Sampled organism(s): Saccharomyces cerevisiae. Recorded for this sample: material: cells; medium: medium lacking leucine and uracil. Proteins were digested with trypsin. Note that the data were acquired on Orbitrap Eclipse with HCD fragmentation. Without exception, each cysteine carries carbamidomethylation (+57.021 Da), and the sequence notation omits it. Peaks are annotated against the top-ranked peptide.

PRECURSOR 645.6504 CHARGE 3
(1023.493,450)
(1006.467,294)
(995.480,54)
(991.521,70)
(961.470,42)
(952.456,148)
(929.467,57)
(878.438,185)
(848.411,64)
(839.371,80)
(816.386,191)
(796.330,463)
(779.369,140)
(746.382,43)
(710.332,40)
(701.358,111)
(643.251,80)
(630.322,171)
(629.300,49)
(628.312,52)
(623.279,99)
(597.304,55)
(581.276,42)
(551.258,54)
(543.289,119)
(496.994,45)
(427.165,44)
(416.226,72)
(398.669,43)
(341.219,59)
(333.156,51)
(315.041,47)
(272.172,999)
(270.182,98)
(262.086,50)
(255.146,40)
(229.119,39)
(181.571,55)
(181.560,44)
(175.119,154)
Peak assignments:
* 175.119 = y1
* 229.119 = int(LD)
* 255.146 = y2-NH3
* 272.172 = y2
* 398.669 = b6^2+
* 543.289 = y5
* 630.322 = y6
* 701.358 = y7
* 796.330 = b6
* 816.386 = y8
* 929.467 = y9
* 1006.467 = b8
Proposed peptide: [Acetyl]-MGEEHK[Acetyl]PLLDASGVDPR (99%)
Mods: acetylation on the N-terminus and acetylation on K6; Molecular formula: C82H131N23O29S; Error: +4.6 ppm; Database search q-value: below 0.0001; From protein: Cell division control protein 48 (CDC48, P25694); Species: Saccharomyces cerevisiae; Measured neutral mass: 1933.929 Da; Stretches of unproven order: M1-K6, P7-L8, G13-D15